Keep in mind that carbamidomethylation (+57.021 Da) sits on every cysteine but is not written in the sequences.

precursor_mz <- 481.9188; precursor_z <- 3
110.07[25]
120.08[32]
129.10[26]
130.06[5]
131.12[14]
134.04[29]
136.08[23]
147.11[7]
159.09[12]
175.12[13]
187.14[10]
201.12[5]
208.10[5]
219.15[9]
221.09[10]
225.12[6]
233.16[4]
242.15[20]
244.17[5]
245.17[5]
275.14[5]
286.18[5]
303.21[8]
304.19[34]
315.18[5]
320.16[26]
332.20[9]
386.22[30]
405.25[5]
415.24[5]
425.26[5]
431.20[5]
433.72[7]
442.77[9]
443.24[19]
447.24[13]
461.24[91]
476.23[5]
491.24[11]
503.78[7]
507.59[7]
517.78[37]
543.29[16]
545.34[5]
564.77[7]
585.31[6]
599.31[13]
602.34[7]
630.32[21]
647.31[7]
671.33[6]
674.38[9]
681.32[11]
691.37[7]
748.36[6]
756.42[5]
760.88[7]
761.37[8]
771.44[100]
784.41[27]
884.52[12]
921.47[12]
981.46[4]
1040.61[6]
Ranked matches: {"RTGQPMIHIYLD": 0.99}
Modified residues: none; Calculated monoisotopic mass: 1442.7340 Da; Error: +0.4 ppm; Explained intensity: 33%; Backbone bonds with an ion: 8 of 11; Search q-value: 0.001; Source protein: RNA-binding protein EWS (EWSR1, Q01844); Neutral mass: 1442.735 Da; Order not shown by the fragments: R1-G3, P5-M6
Interpreted peaks:
  110.07 imm(H)
  134.04 y1
  136.08 imm(Y)
  315.18 b3
  415.24 a4
  443.24 b4
  461.24 b8++
  517.78 b9++
  599.31 b10++
  671.33 b6
  756.42 a7
  784.41 b7
  921.47 b8

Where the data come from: The analysed material came from Homo sapiens. Conditions of this sample: strain: IM-9; material: cells; genotype: overexpression of HA-PTTG1; treatment: anti-HA immunoprecipitation (bait HA-PTTG1); extract: anti-HA agarose immunoprecipitate, SDS-PAGE gel bands. Protein digestion was performed with trypsin. The measurements used LTQ Orbitrap as the mass spectrometer and HCD for fragmentation.